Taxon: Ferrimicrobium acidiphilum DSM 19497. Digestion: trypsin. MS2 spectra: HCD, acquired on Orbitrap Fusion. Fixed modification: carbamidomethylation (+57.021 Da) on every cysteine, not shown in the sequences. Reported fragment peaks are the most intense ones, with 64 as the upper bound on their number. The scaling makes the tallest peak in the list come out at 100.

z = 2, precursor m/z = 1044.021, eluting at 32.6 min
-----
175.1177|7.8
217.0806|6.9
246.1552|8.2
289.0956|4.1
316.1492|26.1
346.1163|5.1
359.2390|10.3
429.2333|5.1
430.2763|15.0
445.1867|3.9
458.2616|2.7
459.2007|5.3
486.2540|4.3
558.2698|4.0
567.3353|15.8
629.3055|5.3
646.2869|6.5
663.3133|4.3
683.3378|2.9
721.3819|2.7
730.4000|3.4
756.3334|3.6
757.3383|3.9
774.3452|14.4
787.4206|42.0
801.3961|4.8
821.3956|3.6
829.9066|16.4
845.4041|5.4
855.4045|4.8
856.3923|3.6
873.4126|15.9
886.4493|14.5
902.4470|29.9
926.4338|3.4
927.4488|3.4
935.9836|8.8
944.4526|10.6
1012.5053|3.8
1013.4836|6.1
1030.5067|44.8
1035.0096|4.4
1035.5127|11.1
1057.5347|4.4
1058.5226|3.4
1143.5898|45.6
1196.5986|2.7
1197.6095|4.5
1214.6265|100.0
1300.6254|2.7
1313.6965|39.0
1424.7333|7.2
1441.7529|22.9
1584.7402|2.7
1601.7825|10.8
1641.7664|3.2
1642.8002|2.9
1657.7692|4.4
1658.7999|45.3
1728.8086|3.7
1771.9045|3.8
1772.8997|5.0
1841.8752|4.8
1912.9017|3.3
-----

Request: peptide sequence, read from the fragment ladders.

Precursor neutral mass is 2086.027 Da (m/z 1044.021, charge state 2+).

From a start of water plus a proton (19.018), the y ions read from the C-terminal end:
y1 175.1177: +156.0999 = R
y2 246.1552: +71.0375 = A
y3 359.2390: +113.0838 = L/I
y4 430.2763: +71.0373 = A
y5 567.3353: +137.0590 = H
y6 730.4000: +163.0647 = Y
y7 787.4206: +57.0206 = G
y8 902.4470: +115.0264 = D
y9 1030.5067: +128.0597 = Q
y10 1143.5898: +113.0831 = L/I
y11 1214.6265: +71.0367 = A
y12 1313.6965: +99.0700 = V
y13 1441.7529: +128.0564 = Q
y14 1601.7825: +160.0296 = C(+57.02)
y15 1658.7999: +57.0174 = G
Final y -> MH+: 428.23 = an open gap

b-ion series, N-terminus onward, starting at 1.007 (a proton):
b2 217.0806: +216.0733 = possibly D + T, or E + S (order not shown)
b3 316.1492: +99.0686 = V
b4 429.2333: +113.0841 = L/I
b5 486.2540: +57.0207 = G
b6 646.2869: +160.0329 = C(+57.02)
b7 774.3452: +128.0583 = Q
b8 873.4126: +99.0674 = V
b9 944.4526: +71.0400 = A
b10 1057.5347: +113.0821 = L/I
b12 1300.6254: +243.0907 = possibly D + Q, or E + N, or G + W (order not shown)
b 1657.7692: +357.1438 = an open gap
b 1728.8086: +71.0394 = A
b 1841.8752: +113.0666 = L/I
MH+ - H2O - last b ion: 227.15 = possibly A + R, or K + V (order not shown)

That gives <216.0733>VLGCQVALQDGYHALAR; these steps do not settle the rest. L stands for leucine or isoleucine, which have the same mass.

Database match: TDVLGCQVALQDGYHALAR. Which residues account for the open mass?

The gap of 216.0733 is TD, calculated 216.075.
The whole peptide comes to 2086.027 Da, against 2086.027 measured.

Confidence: secure, 99%
Annotated peaks: 175.1177 [y1+], 246.1552 [y2+], 359.2390 [y3+], 430.2763 [y4+], 567.3353 [y5+], 730.4000 [y6+], 787.4206 [y7+], 902.4470 [y8+], 1030.5067 [y9+], 1143.5898 [y10+], 1214.6265 [y11+], 1313.6965 [y12+], 1441.7529 [y13+], 721.3819 [y13++], 1601.7825 [y14+], 801.3961 [y14++], 1658.7999 [y15+], 829.9066 [y15++], 1771.9045 [y16+], 886.4493 [y16++], 935.9836 [y17++], 217.0806 [b2+], 316.1492 [b3+], 429.2333 [b4+], 486.2540 [b5+], 646.2869 [b6+], 774.3452 [b7+], 873.4126 [b8+], 944.4526 [b9+], 1057.5347 [b10+], 1300.6254 [b12+], 1657.7692 [b15+], 1728.8086 [b16+], 1841.8752 [b17+], 1013.4836 [y9-NH3+], 1197.6095 [y11-NH3+], 1424.7333 [y13-NH3+], 1641.7664 [y15-NH3+], 821.3956 [y15-NH3++], 756.3334 [b7-H2O+], 855.4045 [b8-H2O+], 856.3923 [b8-NH3+], 926.4338 [b9-H2O+], 458.2616 [a5+], 1035.0096 [precursor-H2O++], 1035.5127 [precursor-NH3++], 289.0956 [CQ internal], 346.1163 [GCQ internal], 445.1867 [GCQV internal], 459.2007 [LGCQ internal], 1772.8997 [y16+ isotope]